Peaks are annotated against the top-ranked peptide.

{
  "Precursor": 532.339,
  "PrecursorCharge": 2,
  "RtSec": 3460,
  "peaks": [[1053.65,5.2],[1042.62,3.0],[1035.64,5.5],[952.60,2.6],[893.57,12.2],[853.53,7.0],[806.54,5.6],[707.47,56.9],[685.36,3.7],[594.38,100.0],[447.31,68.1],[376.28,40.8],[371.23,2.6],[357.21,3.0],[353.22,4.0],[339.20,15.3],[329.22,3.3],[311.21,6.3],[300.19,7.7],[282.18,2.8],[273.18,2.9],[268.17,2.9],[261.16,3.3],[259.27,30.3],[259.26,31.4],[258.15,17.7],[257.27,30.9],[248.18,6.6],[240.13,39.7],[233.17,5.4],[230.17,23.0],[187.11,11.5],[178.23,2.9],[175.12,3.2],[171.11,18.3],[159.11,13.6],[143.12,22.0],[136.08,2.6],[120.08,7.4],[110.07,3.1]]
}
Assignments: 120.08: immonium F; 143.12: a2; 159.11: int VS-CO; 171.11: b2; 187.11: int VS; 230.17: intact tag; 233.17: int LF-CO; 240.13: b3-H2O; 258.15: b3; 261.16: int LF; 282.18: int SVL-H2O; 300.19: int SVL; 329.22: a4; 339.20: b4-H2O; 357.21: b4; 376.28: y1; 447.31: y2; 594.38: y3; 707.47: y4; 806.54: y5; 893.57: y6
Top candidate: AVSVLFAK(tmt), probability 0.99
PTMs: a TMT 6/10/11-plex tag on K8
Elemental formula: C48[13C]4H87N10[15N]O12
Share of listed intensity explained: 75%
Cleavages seen: 6 of 7
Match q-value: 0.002
From protein: Uncharacterized oxidoreductase YhxC (yhxC, P40397)
Order taken from the database: A1-V2

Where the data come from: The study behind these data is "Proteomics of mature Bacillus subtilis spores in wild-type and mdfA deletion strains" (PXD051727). The sample under study is from Bacillus subtilis PY79. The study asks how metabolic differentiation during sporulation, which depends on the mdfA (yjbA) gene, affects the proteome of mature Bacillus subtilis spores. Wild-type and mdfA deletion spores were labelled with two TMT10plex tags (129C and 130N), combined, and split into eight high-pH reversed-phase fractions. Experimental condition: strain: PY79; material: mature spores; extract: high pH reversed-phase peptide fraction; fraction: 6. Protein cleavage by trypsin. The instrument was Orbitrap Fusion.